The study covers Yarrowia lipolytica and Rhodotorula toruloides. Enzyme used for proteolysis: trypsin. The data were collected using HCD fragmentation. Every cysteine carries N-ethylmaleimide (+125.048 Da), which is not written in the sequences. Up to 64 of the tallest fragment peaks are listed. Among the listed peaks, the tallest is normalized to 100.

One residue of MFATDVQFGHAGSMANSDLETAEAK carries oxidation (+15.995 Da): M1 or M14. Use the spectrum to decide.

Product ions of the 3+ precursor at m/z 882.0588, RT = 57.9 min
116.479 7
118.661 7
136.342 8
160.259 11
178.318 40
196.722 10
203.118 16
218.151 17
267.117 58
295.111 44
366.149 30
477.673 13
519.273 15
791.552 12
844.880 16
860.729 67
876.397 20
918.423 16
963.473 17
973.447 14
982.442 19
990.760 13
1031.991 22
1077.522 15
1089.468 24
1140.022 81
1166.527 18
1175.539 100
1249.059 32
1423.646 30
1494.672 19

Answer: M1 (M(ox)FATDVQFGHAGSMANSDLETAEAK). The observation of b2 at 295.111, y22++ at 1140.022 and y23++ at 1175.539 is consistent with M1 and inconsistent with M14.

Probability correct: 99%
Peak labels: 218.151 = y2 | 267.117 = a2 | 295.111 = b2 | 366.149 = b3 | 519.273 = y5 | 844.880 = y17++ | 860.729 = prec-CH4SO+++ | 876.397 = prec-NH3+++ | 918.423 = y18++ | 963.473 = y9 | 973.447 = y19-H2O++ | 982.442 = y19++ | 1031.991 = y20++ | 1077.522 = y10 | 1140.022 = y22++ | 1166.527 = y23-H2O++ | 1175.539 = y23++ | 1249.059 = y24++ | 1423.646 = y14 | 1494.672 = y15